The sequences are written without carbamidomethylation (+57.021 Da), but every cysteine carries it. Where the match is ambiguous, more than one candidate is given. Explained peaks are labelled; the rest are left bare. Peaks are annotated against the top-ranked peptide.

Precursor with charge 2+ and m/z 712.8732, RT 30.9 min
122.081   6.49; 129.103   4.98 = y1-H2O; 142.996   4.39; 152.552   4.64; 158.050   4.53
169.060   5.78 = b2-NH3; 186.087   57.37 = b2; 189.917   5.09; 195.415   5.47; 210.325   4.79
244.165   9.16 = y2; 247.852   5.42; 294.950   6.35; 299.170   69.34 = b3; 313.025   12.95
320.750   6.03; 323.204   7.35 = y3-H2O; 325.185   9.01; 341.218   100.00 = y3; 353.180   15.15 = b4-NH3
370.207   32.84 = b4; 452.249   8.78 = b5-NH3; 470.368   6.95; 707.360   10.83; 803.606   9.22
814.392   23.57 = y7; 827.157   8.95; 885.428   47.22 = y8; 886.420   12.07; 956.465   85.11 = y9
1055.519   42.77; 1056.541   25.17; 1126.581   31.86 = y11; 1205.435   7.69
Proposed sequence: ANLAVAATQEDPPK (confident, 99%)
Calculated monoisotopic mass: 1423.7307 Da
Intensity explained: 71%
Bonds covered: 8 of 13
Source protein: Protein odd-skipped-related 2 (OSR2, Q8N2R0)
Neutral mass: 1423.732 Da

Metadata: The biological material was derived from Homo sapiens. The peptide ions were fragmented by HCD.